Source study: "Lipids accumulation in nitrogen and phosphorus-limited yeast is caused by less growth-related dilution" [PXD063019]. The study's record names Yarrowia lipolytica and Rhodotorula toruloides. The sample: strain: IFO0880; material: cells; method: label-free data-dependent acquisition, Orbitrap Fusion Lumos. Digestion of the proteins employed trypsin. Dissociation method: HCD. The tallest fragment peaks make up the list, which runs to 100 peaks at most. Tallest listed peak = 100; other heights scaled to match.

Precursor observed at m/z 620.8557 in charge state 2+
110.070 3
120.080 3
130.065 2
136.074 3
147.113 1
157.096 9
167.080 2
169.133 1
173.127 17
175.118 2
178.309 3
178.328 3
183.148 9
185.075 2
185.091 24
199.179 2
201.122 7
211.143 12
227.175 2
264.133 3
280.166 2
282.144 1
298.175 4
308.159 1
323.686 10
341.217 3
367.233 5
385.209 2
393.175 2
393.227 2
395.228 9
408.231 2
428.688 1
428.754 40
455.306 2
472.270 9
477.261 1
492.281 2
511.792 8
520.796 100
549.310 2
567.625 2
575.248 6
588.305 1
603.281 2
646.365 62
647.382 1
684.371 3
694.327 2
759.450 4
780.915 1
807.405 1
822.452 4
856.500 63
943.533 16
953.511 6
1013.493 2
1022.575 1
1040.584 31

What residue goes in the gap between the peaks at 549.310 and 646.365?
Taking the difference yields 97.055, in agreement with proline (P), residue mass 97.053.

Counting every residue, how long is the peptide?
Peptide length = 12 residues.

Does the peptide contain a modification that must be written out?
None.

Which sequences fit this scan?
SLPSPLPGVFAR
Probability correct: 99%

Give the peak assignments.
imm F = 120.080, internal-GV = 157.096, internal-PS-H2O = 167.080, a2 = 173.127, y1 = 175.118, internal-LP-CO = 183.148, internal-PS = 185.091, b2 = 201.122, internal-LP = 211.143, internal-PSP-H2O = 264.133, b3-H2O = 280.166, internal-PSP = 282.144, b3 = 298.175, y6 2+ = 323.686, internal-LPGV = 367.233, b4 = 385.209, y3 = 393.227, internal-LPSP = 395.228, y8 2+ = 428.754, y9 2+ = 472.270, internal-PSPLP = 492.281, y10-H2O 2+ = 511.792, y10 2+ = 520.796, y5 = 549.310, y6 = 646.365, y7 = 759.450, y8 = 856.500, y9 = 943.533, y10-H2O = 1022.575, y10 = 1040.584

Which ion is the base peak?
m/z 520.796 is identified as y10 2+, representing the last 10 residues (PSPLPGVFAR), charge 2+.

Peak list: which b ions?
b2, b3 and b4.